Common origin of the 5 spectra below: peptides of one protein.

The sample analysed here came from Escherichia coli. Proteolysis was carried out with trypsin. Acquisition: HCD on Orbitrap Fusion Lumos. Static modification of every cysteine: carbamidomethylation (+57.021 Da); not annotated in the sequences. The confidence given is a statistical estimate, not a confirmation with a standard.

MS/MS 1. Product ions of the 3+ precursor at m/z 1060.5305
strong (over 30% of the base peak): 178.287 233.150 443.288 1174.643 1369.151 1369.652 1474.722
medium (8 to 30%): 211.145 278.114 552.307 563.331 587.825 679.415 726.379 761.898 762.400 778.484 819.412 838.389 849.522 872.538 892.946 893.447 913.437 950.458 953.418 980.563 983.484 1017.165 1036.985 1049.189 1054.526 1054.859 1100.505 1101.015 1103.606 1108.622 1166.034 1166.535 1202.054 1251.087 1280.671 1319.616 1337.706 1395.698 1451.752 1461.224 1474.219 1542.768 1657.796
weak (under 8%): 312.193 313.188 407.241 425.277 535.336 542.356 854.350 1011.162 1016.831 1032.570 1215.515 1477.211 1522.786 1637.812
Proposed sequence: AIQLHPLVCAAYNADFDGDQMAVHVPLTL (secure, 99%)
Peaks accounted for: y2 +TL at 233.150 | y4 +PL at 443.288 | y5 +V at 542.356 | y6 +H at 679.415 | y7 +V at 778.484 | y8 +A at 849.522 | y9 +M at 980.563 | y10 +Q at 1108.622 | y12 +GD at 1280.671 | y13 +D at 1395.698 | y14 +F at 1542.768 | y15 +D at 1657.796 | b3 +AIQ at 313.188 | b5 +LH at 563.331 | b8 +PLV at 872.538 | b9 +C at 1032.570 | b10 +A at 1103.606 | b10²⁺ at 552.307 | b11 +A at 1174.643 | b11²⁺ at 587.825 | b12 +Y at 1337.706 | b13 +N at 1451.752 | b13²⁺ at 726.379 | b14 +A at 1522.786 | b14²⁺ at 761.898 | b15 +D at 1637.812 | b15²⁺ at 819.412 | b16²⁺ +F at 892.946 | b17²⁺ +D at 950.458 | b20²⁺ +GDQ at 1100.505 | b21²⁺ +M at 1166.034 | b23²⁺ +AV at 1251.087 | b24²⁺ +H at 1319.616 | b25²⁺ +V at 1369.151 | b27²⁺ +PL at 1474.219 | y4-H2O at 425.277 | a5 at 535.336 | precursor-H2O³⁺ at 1054.526 | precursor-NH3³⁺ at 1054.859 | int. PL at 211.145 | int. YN at 278.114 | int. PLT at 312.193 | int. AVHV at 407.241 | b14²⁺ M+1 at 762.400 | b16²⁺ M+1 at 893.447 | b20²⁺ M+1 at 1101.015 | b21²⁺ M+1 at 1166.535 | b25²⁺ M+1 at 1369.652 | b27²⁺ M+1 at 1474.722

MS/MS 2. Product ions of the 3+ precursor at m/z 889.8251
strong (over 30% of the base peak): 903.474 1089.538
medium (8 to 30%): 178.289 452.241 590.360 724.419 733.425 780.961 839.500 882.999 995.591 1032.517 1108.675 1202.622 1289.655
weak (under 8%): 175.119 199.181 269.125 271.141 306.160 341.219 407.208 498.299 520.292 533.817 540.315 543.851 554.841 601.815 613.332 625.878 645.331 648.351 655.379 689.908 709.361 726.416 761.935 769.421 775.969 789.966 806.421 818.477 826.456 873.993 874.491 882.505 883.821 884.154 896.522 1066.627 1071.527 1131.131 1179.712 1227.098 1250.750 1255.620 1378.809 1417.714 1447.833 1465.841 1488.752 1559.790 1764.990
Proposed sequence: IINKGEAIGVIAAQSIGEPGTQLTMR (secure, 99%)
Peaks accounted for: y1 +R at 175.119 | y2 +M at 306.160 | y3 +T at 407.208 | y4 +L at 520.292 | y5 +Q at 648.351 | y7 +GT at 806.421 | y8 +P at 903.474 | y8²⁺ at 452.241 | y9 +E at 1032.517 | y10 +G at 1089.538 | y11 +I at 1202.622 | y11²⁺ at 601.815 | y12 +S at 1289.655 | y12²⁺ at 645.331 | y13 +Q at 1417.714 | y13²⁺ at 709.361 | y14 +A at 1488.752 | y15 +A at 1559.790 | b3 +IIN at 341.219 | b6 +KGE at 655.379 | b7 +A at 726.416 | b8 +I at 839.500 | b9 +G at 896.522 | b10 +V at 995.591 | b10²⁺ at 498.299 | b11 +I at 1108.675 | b11²⁺ at 554.841 | b12 +A at 1179.712 | b12²⁺ at 590.360 | b13 +A at 1250.750 | b13²⁺ at 625.878 | b14 +Q at 1378.809 | b14²⁺ at 689.908 | b15 +S at 1465.841 | b15²⁺ at 733.425 | b16²⁺ +I at 789.966 | b17²⁺ +G at 818.477 | b18 +E at 1764.990 | b18²⁺ at 882.999 | b23²⁺ at 1131.131 | y10-H2O at 1071.527 | b15-H2O at 1447.833 | b15-H2O²⁺ at 724.419 | b16-H2O²⁺ at 780.961 | b18-H2O²⁺ at 873.993 | b18-NH3²⁺ at 874.491 | a2 at 199.181 | precursor-H2O³⁺ at 883.821 | precursor-NH3³⁺ at 884.154 | int. AAQ at 271.141

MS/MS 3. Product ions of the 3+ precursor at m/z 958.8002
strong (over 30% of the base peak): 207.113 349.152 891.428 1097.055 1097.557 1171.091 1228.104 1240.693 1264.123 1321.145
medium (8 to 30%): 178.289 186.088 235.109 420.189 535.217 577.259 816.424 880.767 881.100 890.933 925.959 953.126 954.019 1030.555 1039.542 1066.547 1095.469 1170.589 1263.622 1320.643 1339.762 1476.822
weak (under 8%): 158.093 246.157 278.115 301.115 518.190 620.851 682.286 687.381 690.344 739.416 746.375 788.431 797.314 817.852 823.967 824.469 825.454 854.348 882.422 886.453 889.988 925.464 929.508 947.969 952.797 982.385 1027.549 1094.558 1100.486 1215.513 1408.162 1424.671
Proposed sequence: AYNADFDGDQMAVHVPLTLEAQLEAR (secure, 99%)
Peaks accounted for: y2 +AR at 246.157 | y6 at 687.381 | y7 +E at 816.424 | y8 +L at 929.508 | y9 +T at 1030.555 | y11 +PL at 1240.693 | y11²⁺ at 620.851 | y12 +V at 1339.762 | y13 +H at 1476.822 | y15²⁺ +AV at 823.967 | y19²⁺ at 1039.542 | y20²⁺ +D at 1097.055 | y21²⁺ +F at 1170.589 | y22²⁺ +D at 1228.104 | y23²⁺ +A at 1263.622 | y24²⁺ +N at 1320.643 | y24³⁺ at 880.767 | b2 +AY at 235.109 | b3 +N at 349.152 | b4 +A at 420.189 | b5 +D at 535.217 | b6 +F at 682.286 | b7 +D at 797.314 | b15²⁺ at 817.852 | y1-NH3 at 158.093 | b5-NH3 at 518.190 | a2 at 207.113 | precursor-H2O³⁺ at 952.797 | precursor-NH3³⁺ at 953.126 | int. NA at 186.088 | int. YN at 278.115 | int. NAD at 301.115 | y15²⁺ M+1 at 824.469 | y24³⁺ M+1 at 881.100 | y20²⁺ M+1 at 1097.557 | y21²⁺ M+1 at 1171.091 | y23²⁺ M+1 at 1264.123 | y24²⁺ M+1 at 1321.145

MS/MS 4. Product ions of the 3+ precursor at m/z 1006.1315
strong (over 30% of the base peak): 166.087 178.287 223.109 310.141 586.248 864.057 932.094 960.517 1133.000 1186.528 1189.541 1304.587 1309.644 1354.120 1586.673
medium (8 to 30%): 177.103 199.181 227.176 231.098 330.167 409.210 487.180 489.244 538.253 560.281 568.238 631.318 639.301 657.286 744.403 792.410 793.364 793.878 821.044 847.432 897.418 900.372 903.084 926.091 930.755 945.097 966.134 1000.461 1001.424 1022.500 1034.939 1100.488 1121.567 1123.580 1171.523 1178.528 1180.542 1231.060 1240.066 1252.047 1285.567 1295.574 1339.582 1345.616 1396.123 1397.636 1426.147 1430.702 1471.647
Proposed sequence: GDGEQVAGGETVANWDPHTM(+15.99)PVITEVSGF (probable, 95%)
Peaks accounted for: y1 +F at 166.087 | y2 +G at 223.109 | y3 +S at 310.141 | y4 +V at 409.210 | y5 +E at 538.253 | y6 +T at 639.301 | y13 at 1430.702 | y22²⁺ at 1180.542 | b5 at 487.180 | b6 +V at 586.248 | b7 +A at 657.286 | b10 +GGE at 900.372 | b11 +T at 1001.424 | b12 +V at 1100.488 | b13 +A at 1171.523 | b14 +N at 1285.567 | b15 +W at 1471.647 | b16 +D at 1586.673 | b20²⁺ at 1034.939 | b22²⁺ +PV at 1133.000 | b23²⁺ +I at 1189.541 | b24²⁺ +T at 1240.066 | b25²⁺ +E at 1304.587 | b26²⁺ +V at 1354.120 | b27²⁺ +S at 1397.636 | b28²⁺ +G at 1426.147 | b6-H2O at 568.238 | b24-H2O²⁺ at 1231.060 | b25-H2O²⁺ at 1295.574 | b26-NH3²⁺ at 1345.616 | precursor-NH3³⁺ at 1000.461 | int. ET at 231.098 | int. ETV at 330.167

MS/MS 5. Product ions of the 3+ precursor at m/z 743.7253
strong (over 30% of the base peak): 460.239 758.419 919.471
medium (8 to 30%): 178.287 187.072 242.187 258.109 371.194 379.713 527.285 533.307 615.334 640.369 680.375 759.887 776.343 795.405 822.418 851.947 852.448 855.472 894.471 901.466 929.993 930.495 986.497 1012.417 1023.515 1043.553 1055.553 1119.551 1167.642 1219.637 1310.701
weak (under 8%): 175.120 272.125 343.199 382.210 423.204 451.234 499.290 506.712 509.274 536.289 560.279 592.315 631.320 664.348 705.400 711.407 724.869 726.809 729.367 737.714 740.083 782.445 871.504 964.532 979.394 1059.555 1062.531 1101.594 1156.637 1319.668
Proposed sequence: GEAIGVIAAQSIGE(+14.02)PGTQLTM(+15.99)R (probable, 90%)
Peaks accounted for: y1 +R at 175.120 | y3 +TM(+15.99) at 423.204 | y4 +L at 536.289 | y5 +Q at 664.348 | y7 +GT at 822.418 | y8 +P at 919.471 | y8²⁺ at 460.239 | y9 +E(+14.02) at 1062.531 | y10 +G at 1119.551 | y10²⁺ at 560.279 | y12 +SI at 1319.668 | y14²⁺ +AQ at 759.887 | y15²⁺ +A at 795.405 | y16²⁺ +I at 851.947 | y18²⁺ +GV at 929.993 | b2 +GE at 187.072 | b3 +A at 258.109 | b4 +I at 371.194 | b6 +GV at 527.285 | b7 +I at 640.369 | b8 +A at 711.407 | b9 +A at 782.445 | b13 at 1167.642 | b14 +E(+14.02) at 1310.701 | y7-CH4SO at 758.419 | y8-CH4SO at 855.472 | y8-H2O²⁺ at 451.234 | y10-CH4SO at 1055.553 | b6-H2O at 509.274 | a4 at 343.199 | a6 at 499.290 | y16²⁺ M+1 at 852.448 | y18²⁺ M+1 at 930.495

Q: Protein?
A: DNA-directed RNA polymerase subunit beta' (rpoC, P0A8T8).

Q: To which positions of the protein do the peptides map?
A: AIQLHPLVCAAYNADFDGDQMAVHVPLTL (446-474), AYNADFDGDQMAVHVPLTLEAQLEAR (456-481), IINKGEAIGVIAAQSIGEPGTQLTMR (908-933), GEAIGVIAAQSIGEPGTQLTMR (912-933), GDGEQVAGGETVANWDPHTMPVITEVSGF (1006-1034).

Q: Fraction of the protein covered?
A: 91 out of 1407 residues (6%).